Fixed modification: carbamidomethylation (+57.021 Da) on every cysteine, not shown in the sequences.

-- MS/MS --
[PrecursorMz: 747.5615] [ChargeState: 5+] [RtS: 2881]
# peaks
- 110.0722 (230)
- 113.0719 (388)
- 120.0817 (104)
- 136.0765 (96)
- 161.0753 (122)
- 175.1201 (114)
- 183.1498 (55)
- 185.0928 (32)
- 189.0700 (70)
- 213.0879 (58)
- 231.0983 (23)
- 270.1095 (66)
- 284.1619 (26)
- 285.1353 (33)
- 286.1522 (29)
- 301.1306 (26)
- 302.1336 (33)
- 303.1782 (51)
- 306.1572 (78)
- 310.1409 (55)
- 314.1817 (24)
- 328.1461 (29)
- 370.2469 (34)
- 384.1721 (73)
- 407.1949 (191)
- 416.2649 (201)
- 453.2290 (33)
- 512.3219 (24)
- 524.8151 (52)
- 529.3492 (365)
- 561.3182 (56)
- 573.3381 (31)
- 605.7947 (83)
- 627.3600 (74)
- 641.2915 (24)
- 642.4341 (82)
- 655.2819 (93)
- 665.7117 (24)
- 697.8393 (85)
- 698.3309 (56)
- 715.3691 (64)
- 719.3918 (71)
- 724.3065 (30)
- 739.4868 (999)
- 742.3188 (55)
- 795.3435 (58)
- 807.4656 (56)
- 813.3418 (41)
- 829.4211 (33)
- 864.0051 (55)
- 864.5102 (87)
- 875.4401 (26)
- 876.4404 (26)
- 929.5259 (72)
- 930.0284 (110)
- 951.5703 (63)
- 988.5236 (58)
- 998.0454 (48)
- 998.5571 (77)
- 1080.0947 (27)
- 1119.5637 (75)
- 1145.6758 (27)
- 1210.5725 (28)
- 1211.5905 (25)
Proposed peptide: (+43.01)-MPAHFSDSAQTEACYHMLSRPQPPPDPLLLQR - 0.90
Elemental formula: C162H249N47O49S3 | Error: +3.0 ppm | Share of listed intensity explained: 62% | Backbone bonds with an ion: 13 of 31
Explained peaks:
- y6, 739.4868
- y4, 529.3492
- immonium H, 110.0722
- y3, 416.2649
- int PPPD, 407.1949
- y1, 175.1201
- y16++ iso1, 930.0284
- immonium F, 120.0817
- immonium Y, 136.0765
- y15++ iso1, 864.5102
- y5, 642.4341
- int PAH, 306.1572
- y16++, 929.5259
- y8, 951.5703
- int PD, 213.0879
- y14++, 807.4656
- int PPD, 310.1409
- y15++, 864.0051
- y9++, 524.8151
- y2, 303.1782
- y6++, 370.2469
- int PAHF, 453.2290
- int HF, 285.1353
- int PD-CO, 185.0928
- y10++, 573.3381
- y2-NH3, 286.1522
- y10, 1145.6758
- int YH, 301.1306
- y17+++, 665.7117
- y4-NH3, 512.3219
- int TE, 231.0983

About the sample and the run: This one is from Homo sapiens. Ion dissociation was performed by HCD.